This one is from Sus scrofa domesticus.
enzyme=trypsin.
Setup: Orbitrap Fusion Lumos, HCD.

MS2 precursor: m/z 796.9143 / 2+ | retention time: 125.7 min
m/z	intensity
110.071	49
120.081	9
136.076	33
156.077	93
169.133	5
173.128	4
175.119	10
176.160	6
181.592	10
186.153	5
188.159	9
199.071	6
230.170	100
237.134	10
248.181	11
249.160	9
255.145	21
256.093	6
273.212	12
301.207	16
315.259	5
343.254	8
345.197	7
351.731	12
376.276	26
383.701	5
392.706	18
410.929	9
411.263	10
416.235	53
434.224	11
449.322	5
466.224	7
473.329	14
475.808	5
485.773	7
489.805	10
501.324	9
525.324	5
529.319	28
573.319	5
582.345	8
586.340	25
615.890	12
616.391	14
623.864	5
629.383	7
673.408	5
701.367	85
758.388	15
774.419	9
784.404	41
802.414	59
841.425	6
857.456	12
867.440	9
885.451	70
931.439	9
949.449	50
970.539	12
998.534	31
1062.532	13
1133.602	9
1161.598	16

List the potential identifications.
(+229.16)-ADIGDTM(+15.99)IYLVH, 0.99

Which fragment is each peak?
{"110.071": "imm H", "136.076": "imm Y", "156.077": "y1", "230.170": "cleaved tag", "237.134": "y2-H2O", "255.145": "y2", "273.212": "a1", "301.207": "b1", "416.235": "b2", "501.324": "a3", "529.319": "b3", "586.340": "b4", "701.367": "b5", "774.419": "a6", "784.404": "b6-H2O", "802.414": "b6", "885.451": "b7-CH4SO", "931.439": "b7-H2O", "949.449": "b7", "998.534": "b8-CH4SO", "1062.532": "b8", "1161.598": "b9-CH4SO"}

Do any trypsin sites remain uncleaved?
Missed cleavages: none.

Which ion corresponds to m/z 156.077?
That peak, m/z 156.077, is y1: the last residue (H), charge 1+.

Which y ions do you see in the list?
y1 and y2.